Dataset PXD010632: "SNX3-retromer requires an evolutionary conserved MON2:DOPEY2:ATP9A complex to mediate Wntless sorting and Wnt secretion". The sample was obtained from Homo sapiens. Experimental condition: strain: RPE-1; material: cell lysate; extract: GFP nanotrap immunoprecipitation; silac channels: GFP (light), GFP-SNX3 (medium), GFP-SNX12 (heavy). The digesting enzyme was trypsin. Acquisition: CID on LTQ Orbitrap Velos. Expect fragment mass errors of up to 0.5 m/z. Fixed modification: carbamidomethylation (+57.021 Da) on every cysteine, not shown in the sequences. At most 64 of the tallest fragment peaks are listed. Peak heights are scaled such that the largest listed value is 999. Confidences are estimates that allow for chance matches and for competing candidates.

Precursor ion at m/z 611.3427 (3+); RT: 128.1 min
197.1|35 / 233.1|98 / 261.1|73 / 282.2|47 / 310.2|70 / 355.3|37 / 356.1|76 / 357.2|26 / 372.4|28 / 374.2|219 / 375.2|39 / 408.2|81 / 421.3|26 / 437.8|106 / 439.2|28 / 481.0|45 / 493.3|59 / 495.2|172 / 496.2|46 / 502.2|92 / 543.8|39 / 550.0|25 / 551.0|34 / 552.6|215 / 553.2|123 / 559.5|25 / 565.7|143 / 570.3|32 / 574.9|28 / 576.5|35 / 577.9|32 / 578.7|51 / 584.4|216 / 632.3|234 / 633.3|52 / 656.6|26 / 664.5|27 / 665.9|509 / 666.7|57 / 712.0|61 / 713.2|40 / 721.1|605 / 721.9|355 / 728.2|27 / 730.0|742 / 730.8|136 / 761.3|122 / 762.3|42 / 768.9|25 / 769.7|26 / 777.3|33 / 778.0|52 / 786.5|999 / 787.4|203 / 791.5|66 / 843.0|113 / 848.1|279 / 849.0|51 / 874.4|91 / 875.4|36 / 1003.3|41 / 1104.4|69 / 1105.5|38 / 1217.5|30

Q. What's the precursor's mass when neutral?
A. The calculation (m/z − 1.00728) × 3 returns 1831.006 Da.

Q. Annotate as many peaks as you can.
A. [(233.1, "a2"), (261.1, "b2"), (356.1, "b3-H2O"), (357.2, "b3-H2O M+1"), (374.2, "b3"), (375.2, "b3 M+1"), (408.2, "y4"), (437.8, "y8++"), (495.2, "y5"), (496.2, "y5 M+1"), (502.2, "b4 or y9++"), (552.6, "y10++"), (632.3, "y6"), (633.3, "y6 M+1"), (665.9, "y12++"), (721.1, "y13-H2O++"), (730.0, "y13++"), (761.3, "y7"), (762.3, "y7 M+1"), (786.5, "y14++"), (843.0, "y15++"), (874.4, "y8"), (875.4, "y8 M+1"), (1217.5, "y11")]

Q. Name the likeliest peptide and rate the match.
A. M[+15.9949]LIQILTELEHSGIGR[+6.0201]
Reliability: 0.99
Other possibilities: none

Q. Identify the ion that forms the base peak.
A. It is y14++ at m/z 786.5: the last 14 residues (IQILTELEHSGIGR), charge 2+.